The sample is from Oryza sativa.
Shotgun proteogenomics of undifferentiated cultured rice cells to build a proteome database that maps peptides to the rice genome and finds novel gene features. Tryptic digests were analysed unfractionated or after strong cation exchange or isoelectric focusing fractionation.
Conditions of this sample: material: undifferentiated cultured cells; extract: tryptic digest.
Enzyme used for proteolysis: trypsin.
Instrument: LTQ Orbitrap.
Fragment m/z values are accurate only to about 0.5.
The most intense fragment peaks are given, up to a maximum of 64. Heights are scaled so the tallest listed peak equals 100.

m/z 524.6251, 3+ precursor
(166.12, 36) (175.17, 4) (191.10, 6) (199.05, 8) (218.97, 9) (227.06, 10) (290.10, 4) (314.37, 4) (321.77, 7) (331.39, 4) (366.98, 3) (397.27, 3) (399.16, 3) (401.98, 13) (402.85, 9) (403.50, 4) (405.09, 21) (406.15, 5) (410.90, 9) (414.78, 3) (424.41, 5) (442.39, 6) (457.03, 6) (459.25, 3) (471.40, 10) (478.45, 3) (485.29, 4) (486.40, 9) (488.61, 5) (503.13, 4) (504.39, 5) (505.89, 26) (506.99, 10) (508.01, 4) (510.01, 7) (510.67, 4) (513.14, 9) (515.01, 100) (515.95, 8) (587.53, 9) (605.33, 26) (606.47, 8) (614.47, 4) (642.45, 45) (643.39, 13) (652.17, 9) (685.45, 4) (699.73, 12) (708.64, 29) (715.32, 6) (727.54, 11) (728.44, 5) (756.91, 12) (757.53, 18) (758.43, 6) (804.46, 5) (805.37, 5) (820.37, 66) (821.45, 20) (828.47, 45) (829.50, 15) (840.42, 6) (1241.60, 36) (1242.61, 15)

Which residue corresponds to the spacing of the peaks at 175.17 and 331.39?
The interval measures 156.22 and matches arginine (R), residue mass 156.10.

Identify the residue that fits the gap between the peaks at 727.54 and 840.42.
The difference is 112.88, which corresponds to leucine or isoleucine (L/I), residue mass 113.08.

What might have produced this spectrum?
RLESLGALTQGDRR
Estimated confidence: 0.99

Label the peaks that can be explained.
{"y1": 175.17, "y2": 331.39, "y2^2+": 166.12, "y6^2+": 366.98, "y11^2+": 587.53, "y12^2+": 652.17, "y13^2+": 708.64, "b3": 399.16, "b4": 486.40, "b7": 727.54, "b8": 840.42, "b9^2+": 471.40, "b12": 1241.60, "y2-NH3": 314.37, "y4-H2O": 485.29, "y5-NH3": 614.47, "y9-H2O^2+": 478.45, "b13^2+ or y13-H2O^2+": 699.73, "b7 13C": 728.44, "b12 13C": 1242.61}

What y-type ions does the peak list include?
y1, y2, y6, y11, y12 and y13.

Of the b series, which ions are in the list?
b3, b4, b7, b8, b9 and b12.

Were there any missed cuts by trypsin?
2, namely after R1 and R13.